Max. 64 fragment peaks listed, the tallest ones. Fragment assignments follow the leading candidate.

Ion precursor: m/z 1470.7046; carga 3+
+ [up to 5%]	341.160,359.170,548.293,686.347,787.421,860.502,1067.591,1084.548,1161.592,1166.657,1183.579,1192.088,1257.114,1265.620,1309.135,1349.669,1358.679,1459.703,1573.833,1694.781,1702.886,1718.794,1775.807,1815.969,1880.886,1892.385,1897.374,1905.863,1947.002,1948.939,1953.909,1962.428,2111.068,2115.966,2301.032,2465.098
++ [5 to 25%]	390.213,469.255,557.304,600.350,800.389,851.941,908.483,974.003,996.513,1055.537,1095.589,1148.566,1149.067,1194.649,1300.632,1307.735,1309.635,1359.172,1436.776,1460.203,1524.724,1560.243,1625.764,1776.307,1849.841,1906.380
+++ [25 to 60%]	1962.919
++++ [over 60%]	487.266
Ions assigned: y3 +WGK 390.21, y4 +P 487.27, y5 +I 600.35, y7 +FL 860.50, y10 +GED 1161.59, y15 1694.78, y17 +SV 1880.89, y21 2301.03, b5 557.30, b6 +E 686.35, b7 +N 800.39, b9 +PV 996.51, b10 +V 1095.59, b10 2+ 548.29, b11 +V 1194.65, b12 +L 1307.74, b13 +E 1436.78, b14 +H 1573.83, b14 2+ 787.42, b15 +E 1702.89, b15 2+ 851.94, b16 +L 1815.97, b16 2+ 908.48, b17 +M 1947.00, b17 2+ 974.00, b18 2+ +Y 1055.54, b20 2+ +GE 1148.57, b21 2+ +S 1192.09, b22 2+ +F 1265.62, b23 2+ +S 1309.14, b24 2+ +V 1358.68, b26 2+ +SD 1459.70, b32 2+ 1775.81, b34 2+ +FL 1905.86, b35 2+ +I 1962.43, y4-H2O 469.26, b21-NH3 2+ 1183.58, b22-NH3 2+ 1257.11, b23-NH3 2+ 1300.63, b24-H2O 2+ 1349.67, b34-NH3 2+ 1897.37, b35-NH3 2+ 1953.91, a10 1067.59, a11 1166.66, int(PWG) 341.16, b20 2+ isotope 1149.07, b23 2+ isotope 1309.64, b24 2+ isotope 1359.17, b26 2+ isotope 1460.20
Best candidate: TAIRDENPVVVLEHELMYGESFSVSDEAMGEDFLIPWGK - 99%
PTMs: none; Error: +1.1 ppm; Bonds covered: 24 of 38; Precursor neutral mass: 4409.092 Da; Order not fixed by the main ion series: T1-D5, P8-V9, G19-E20, S25-D26, E27-M29, G30-D32, F33-L34, W37-K39

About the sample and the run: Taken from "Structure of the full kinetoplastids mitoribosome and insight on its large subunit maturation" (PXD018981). Species listed for the study: Leishmania tarentolae and Trypanosoma cruzi cruzi. The protease here was trypsin. Which instrument? Q Exactive.